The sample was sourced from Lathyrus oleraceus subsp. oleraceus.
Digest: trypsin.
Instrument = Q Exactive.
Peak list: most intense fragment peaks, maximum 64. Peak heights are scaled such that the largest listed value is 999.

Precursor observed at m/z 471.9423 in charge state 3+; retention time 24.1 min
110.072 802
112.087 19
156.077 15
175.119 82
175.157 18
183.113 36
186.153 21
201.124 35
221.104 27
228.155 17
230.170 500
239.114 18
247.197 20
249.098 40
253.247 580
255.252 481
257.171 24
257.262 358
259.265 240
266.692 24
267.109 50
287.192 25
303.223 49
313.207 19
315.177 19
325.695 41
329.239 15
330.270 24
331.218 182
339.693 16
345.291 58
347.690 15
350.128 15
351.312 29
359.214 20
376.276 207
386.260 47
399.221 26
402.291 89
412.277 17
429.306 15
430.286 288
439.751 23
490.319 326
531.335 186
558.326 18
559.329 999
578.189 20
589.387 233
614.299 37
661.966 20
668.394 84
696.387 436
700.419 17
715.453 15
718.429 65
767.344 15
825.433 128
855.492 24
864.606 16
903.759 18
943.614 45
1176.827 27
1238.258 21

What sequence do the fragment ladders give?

The precursor at m/z 471.9423 with charge 3+ has a neutral mass of 1412.805 Da.

y ions: C-terminus first, starting mass water plus a proton (19.018):
y1 376.276: +357.258 = K(+229.16)
y2 490.319: +114.043 = N
y3 589.387: +99.068 = V
y4 718.429: +129.042 = E
y5 855.492: +137.063 = H
MH+ minus the last y ion: 558.32 = a gap, not read here

b series, read from the N-terminus, beginning at a proton (1.007):
b1 331.218: +330.211 = T with the terminal +229.16
b2 430.286: +99.068 = V
b3 559.329: +129.043 = E
b4 696.387: +137.058 = H
b5 825.433: +129.046 = E
Last b ion to MH+ minus water: 570.37 = a gap, not read here

The matched sequence, [+229.1629]-TVEHEVNK[+229.1629], has a theoretical mass of 1412.803 Da.

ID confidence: 0.99
Fragment annotation: 110.072 imm. H, 230.170 cleaved tag, 239.114 int(EH-CO), 249.098 int(EH-H2O), 267.109 int(EH), 303.223 a1+, 331.218 b1+, 339.693 b4-H2O++, 376.276 y1+, 402.291 a2+, 412.277 b2-H2O+, 430.286 b2+, 490.319 y2+, 531.335 a3+, 559.329 b3+, 589.387 y3+, 668.394 a4+, 696.387 b4+, 700.419 y4-H2O+, 718.429 y4+, 825.433 b5+, 855.492 y5+